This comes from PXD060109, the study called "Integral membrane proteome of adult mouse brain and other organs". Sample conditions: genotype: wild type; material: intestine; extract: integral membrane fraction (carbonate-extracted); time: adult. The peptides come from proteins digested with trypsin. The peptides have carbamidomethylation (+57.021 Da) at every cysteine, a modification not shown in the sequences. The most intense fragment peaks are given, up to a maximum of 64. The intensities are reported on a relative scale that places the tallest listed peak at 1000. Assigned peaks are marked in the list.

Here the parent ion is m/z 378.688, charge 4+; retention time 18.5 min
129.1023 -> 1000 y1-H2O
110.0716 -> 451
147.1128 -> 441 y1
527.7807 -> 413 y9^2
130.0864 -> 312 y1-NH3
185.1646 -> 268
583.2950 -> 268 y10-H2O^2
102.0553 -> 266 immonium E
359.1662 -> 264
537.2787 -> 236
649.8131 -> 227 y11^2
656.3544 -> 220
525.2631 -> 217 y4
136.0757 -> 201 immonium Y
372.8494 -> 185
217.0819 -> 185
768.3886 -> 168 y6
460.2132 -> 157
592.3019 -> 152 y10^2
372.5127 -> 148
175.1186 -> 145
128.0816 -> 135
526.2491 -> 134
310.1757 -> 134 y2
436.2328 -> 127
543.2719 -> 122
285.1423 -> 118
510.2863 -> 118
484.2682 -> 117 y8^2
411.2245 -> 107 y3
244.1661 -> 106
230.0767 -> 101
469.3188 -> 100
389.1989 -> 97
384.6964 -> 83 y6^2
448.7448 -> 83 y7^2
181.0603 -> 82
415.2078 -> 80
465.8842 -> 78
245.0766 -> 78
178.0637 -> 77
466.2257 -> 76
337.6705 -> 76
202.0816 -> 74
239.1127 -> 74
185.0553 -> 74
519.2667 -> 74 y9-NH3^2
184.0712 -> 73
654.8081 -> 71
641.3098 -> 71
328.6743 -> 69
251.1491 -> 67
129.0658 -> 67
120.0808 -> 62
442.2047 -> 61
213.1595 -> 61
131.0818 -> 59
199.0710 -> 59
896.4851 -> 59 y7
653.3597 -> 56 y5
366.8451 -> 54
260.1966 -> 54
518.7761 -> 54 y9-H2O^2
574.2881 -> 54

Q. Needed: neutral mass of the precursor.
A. (m/z − 1.00728) × 4 = 1510.723 Da.

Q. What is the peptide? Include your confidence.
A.
1) VNDESAKDKNTYK - high, 99%

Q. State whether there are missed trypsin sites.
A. 2 left uncut: after K7 and K9.

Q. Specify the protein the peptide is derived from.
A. Apolipoprotein B-100 (Apob, E9Q414), residues 1079 to 1091.